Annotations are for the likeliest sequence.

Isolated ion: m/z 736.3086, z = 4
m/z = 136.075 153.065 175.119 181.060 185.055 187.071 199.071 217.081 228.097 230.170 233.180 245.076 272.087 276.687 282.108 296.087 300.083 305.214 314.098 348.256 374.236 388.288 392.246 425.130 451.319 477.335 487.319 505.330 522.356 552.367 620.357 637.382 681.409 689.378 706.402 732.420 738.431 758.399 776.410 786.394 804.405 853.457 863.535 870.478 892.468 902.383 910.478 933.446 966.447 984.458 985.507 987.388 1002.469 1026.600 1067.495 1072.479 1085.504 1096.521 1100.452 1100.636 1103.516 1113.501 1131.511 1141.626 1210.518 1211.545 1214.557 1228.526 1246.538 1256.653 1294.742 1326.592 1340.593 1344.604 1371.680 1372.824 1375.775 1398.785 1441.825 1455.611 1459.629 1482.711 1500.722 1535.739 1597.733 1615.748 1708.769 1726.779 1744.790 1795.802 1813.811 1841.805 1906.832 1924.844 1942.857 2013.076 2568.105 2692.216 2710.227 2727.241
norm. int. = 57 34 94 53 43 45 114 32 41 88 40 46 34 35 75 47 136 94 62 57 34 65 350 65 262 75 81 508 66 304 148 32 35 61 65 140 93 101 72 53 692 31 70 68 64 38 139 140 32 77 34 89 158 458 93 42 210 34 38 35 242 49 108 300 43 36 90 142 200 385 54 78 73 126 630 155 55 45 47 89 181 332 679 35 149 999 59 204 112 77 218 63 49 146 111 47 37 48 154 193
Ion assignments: y1 = 175.119, y4 = 863.535, y5 = 1026.600, y6 = 1141.626, y7 = 1256.653, y8 = 1371.680, y9 = 1500.722, y10 = 1615.748, y11 = 1744.790, b1 = 392.246, b2 = 505.330, b3 = 620.357, b5 = 902.383, y9-H2O = 1482.711, y10-H2O = 1597.733, y11-H2O = 1726.779, y12-H3PO4 = 1813.811, y13-H3PO4 = 1942.857, b2-H2O = 487.319, b4-H3PO4 = 689.378, b5-H3PO4 = 804.405, b6-H3PO4 = 933.446, b7-H3PO4 = 1100.452, a2 = 477.335, int DE-CO = 217.081, int DE = 245.076, imm Y = 136.075, tag ion = 305.214
Likeliest peptide: (+304.21)-SLDS(+79.97)DES(+79.97)EDEDDDYQQK(+304.21)R (confidence 0.99)
Modified residues: a TMTpro tag on the N-terminus, phosphorylation on S4, phosphorylation on S7 and a TMTpro tag on K17
Formula: C101[13C]14H180N26[15N]4O55P2
Calculated monoisotopic mass: 2941.2037 Da
Matched intensity: 54%
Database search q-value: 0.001
Source protein: 28 kDa heat- and acid-stable phosphoprotein (Pdap1, Q62785)
Protein positions: 57-74
Protein's organism: Rattus norvegicus
Neutral mass: 2941.205 Da

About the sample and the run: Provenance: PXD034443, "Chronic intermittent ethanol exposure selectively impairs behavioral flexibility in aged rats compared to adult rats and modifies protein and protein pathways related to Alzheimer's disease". The material is from Rattus norvegicus. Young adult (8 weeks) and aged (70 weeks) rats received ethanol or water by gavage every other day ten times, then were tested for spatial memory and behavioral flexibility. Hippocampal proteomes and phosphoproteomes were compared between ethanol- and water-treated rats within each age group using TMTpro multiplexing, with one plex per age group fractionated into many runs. Sample details: material: hippocampus; time: aged (70 weeks old at start); extract: phosphopeptide enrichment; tmt mix: ethanol gavage and water gavage rats; fraction: 11. Digest: trypsin. MS/MS acquired on Q Exactive HF.